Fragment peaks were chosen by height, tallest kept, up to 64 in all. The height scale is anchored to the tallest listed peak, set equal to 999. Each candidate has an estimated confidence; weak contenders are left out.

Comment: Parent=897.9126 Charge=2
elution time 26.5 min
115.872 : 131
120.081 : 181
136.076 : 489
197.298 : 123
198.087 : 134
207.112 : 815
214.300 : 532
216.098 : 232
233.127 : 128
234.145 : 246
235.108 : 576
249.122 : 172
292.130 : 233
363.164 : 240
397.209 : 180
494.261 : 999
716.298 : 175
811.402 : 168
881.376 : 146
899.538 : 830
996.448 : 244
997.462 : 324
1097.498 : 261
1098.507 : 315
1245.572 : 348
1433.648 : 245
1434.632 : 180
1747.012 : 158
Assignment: AYQSTFTGETNTPYSK (0.90)
PTMs: none | Elemental formula: C79H115N19O29 | Precursor mass error: -0.1 ppm | Matched intensity: 60% | Source protein: Histone-lysine N-methyltransferase 2D (KMT2D, O14686) | Protein positions: 5363-5378 | Protein's organism: Homo sapiens | Order taken from the database: A1-Y2, S4-F6, G8-T12, S15-K16
Assignments:
115.872 : 131 [?]
120.081 : 181 [Imm-F]
136.076 : 489 [Imm-Y]
197.298 : 123 [?]
198.087 : 134 [QS-H2O internal]
207.112 : 815 [a2]
214.300 : 532 [?]
216.098 : 232 [QS internal]
233.127 : 128 [?]
234.145 : 246 [y2]
235.108 : 576 [b2]
249.122 : 172 [TF internal]
292.130 : 233 [YQ internal]
363.164 : 240 [b3]
397.209 : 180 [y3]
494.261 : 999 [y4]
716.298 : 175 [?]
811.402 : 168 [?]
881.376 : 146 [?]
899.538 : 830 [?]
996.448 : 244 [y9]
997.462 : 324 [?]
1097.498 : 261 [y10]
1098.507 : 315 [y10 isotope]
1245.572 : 348 [?]
1433.648 : 245 [?]
1434.632 : 180 [?]
1747.012 : 158 [?]

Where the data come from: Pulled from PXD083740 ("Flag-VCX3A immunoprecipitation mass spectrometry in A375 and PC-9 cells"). Sample species: Homo sapiens. Enzymatic digestion was performed using trypsin. Fragmentation: HCD; instrument: Q Exactive HF.